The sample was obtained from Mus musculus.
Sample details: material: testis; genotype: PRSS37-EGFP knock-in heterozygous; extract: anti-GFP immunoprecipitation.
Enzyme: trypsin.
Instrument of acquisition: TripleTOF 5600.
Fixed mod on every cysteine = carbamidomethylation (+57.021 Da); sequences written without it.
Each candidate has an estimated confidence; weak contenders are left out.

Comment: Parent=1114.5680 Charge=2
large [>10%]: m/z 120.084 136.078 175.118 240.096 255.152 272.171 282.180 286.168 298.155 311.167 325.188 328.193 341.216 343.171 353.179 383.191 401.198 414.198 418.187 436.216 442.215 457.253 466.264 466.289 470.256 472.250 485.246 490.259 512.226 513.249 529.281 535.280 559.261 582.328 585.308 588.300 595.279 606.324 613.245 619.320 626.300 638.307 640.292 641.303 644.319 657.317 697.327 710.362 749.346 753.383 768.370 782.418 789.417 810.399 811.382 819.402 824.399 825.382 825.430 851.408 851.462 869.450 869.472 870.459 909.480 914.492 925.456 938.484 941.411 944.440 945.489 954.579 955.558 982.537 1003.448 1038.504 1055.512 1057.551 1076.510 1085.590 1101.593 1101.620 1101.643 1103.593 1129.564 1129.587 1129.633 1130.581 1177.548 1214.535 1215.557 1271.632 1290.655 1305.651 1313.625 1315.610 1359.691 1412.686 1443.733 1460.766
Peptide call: [-17.0265]-QQLLCAAGLLTSFTNHTVDR, very high, 99%
Mods: cyclisation to pyroglutamate on the N-terminus; Monoisotopic mass: 2227.1056 Da; Error: +7.1 ppm; Explained intensity: 22%; Backbone bonds with an ion: 12 of 19; Precursor neutral mass: 2227.121 Da; Order taken from the database: Q1-Q2, S12-H16, T17-D19
Labelled peaks: y1 = 175.118 | b2 = 240.096 | a3 = 325.188 | b3 = 353.179 | b4 = 466.264 | y4-H2O = 472.250 | y4 = 490.259 | b5 = 626.300 | b6 = 697.327 | b7 = 768.370 | y7-H2O = 824.399 | b8 = 825.382 | b9 = 938.484 | y9 = 1076.510 | y10 = 1177.548 | y11 = 1290.655 | y13-NH3 = 1443.733 | y13 = 1460.766